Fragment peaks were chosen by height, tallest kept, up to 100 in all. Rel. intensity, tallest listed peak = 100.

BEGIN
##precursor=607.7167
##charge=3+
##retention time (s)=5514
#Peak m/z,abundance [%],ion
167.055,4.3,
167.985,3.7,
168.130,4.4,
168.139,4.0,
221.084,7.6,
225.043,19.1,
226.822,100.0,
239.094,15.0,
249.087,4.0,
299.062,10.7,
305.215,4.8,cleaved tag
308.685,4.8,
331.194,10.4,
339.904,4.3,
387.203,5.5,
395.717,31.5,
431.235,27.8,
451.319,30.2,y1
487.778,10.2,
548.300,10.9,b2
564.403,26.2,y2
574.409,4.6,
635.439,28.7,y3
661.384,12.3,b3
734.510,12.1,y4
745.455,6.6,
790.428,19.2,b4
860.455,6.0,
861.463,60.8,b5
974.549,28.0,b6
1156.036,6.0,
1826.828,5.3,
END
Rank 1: (tmtpro)-ENLEALLVALK(tmtpro)
Estimated confidence: confident, 99%
PTMs: a TMTpro tag on the N-terminus and a TMTpro tag on K11
Molecular formula: C71[13C]14H147N15[15N]4O23
Calculated monoisotopic mass: 1820.1268 Da
Precursor mass error: +0.8 ppm
Share of listed intensity explained: 44%
Order not fixed by the main ion series: E1-N2

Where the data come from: Digestion protease: trypsin. Source instrument: Orbitrap Fusion Lumos.